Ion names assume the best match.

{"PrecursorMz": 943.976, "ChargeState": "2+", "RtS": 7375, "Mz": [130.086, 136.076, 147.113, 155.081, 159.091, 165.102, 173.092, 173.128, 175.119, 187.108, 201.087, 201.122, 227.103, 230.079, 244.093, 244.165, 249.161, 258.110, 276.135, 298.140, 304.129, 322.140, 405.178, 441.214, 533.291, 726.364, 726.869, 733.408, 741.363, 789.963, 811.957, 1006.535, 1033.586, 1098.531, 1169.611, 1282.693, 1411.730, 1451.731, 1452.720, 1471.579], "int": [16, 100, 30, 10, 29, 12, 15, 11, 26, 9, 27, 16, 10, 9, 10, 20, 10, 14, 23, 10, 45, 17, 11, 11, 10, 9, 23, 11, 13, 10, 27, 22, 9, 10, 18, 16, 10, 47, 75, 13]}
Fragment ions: y(1) = 147.113, y(5) = 533.291, y(7) = 733.408, y(9) = 1006.535, y(10) = 1169.611, y(11) = 1282.693, y(12) = 1411.730, b(2) = 201.087, y(1)-NH3 = 130.086, a(2) = 173.092, int EFQ = 405.178, imm(Y) = 136.076
Proposed peptide: AEFQELYSK(+58.01)SLADTVK
Assignment confidence: favoured

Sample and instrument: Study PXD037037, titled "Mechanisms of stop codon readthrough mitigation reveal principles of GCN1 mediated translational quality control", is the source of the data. Species in the dataset: Caenorhabditis elegans and Homo sapiens. Enzyme: trypsin. The peptide ions were fragmented by HCD; the mass spectrometer was Q Exactive HF.